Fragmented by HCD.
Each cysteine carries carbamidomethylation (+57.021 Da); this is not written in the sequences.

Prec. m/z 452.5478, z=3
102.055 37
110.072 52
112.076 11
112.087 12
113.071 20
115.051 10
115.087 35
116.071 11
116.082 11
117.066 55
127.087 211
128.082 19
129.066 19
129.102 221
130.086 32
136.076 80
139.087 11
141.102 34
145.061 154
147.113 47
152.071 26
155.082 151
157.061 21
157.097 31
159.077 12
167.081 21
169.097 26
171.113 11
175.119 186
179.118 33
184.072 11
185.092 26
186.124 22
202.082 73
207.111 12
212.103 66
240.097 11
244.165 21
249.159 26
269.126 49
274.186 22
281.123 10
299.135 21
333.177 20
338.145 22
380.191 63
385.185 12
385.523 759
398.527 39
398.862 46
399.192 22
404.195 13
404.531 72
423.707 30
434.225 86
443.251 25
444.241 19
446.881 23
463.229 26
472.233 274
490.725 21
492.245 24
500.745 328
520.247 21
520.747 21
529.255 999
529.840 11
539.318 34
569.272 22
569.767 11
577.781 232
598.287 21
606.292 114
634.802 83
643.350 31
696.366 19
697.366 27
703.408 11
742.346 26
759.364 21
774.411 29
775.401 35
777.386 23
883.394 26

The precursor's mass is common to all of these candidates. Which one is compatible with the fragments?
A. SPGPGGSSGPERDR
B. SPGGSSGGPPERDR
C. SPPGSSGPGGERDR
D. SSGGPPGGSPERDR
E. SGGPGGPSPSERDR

Candidate E. Series b and y, matched ions: 3 for A, 5 for B, 3 for C, 4 for D and 12 for E.

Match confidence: 99%
Assignments:
m/z 175.119: y1
m/z 380.191: y6++
m/z 423.707: y7++
m/z 472.233: y8++
m/z 500.745: y9++
m/z 529.255: y10++
m/z 577.781: y11++
m/z 385.523: y11+++
m/z 606.292: y12++
m/z 404.531: y12+++
m/z 634.802: y13++
m/z 145.061: b2
m/z 202.082: b3
m/z 299.135: b4
m/z 742.346: y6-NH3
m/z 463.229: y8-H2O++
m/z 520.247: y10-H2O++
m/z 520.747: y10-NH3++
m/z 569.272: y11-NH3++
m/z 184.072: b3-H2O
m/z 281.123: b4-H2O
m/z 338.145: b5-H2O
m/z 117.066: a2
m/z 115.051: int GG
m/z 127.087: int GP-CO
m/z 155.082: int GP
m/z 157.097: int PS-CO
m/z 167.081: int PS-H2O
m/z 185.092: int PS
m/z 212.103: int GGP
m/z 269.126: int GGPG
m/z 102.055: imm E
m/z 112.087: imm R-NH3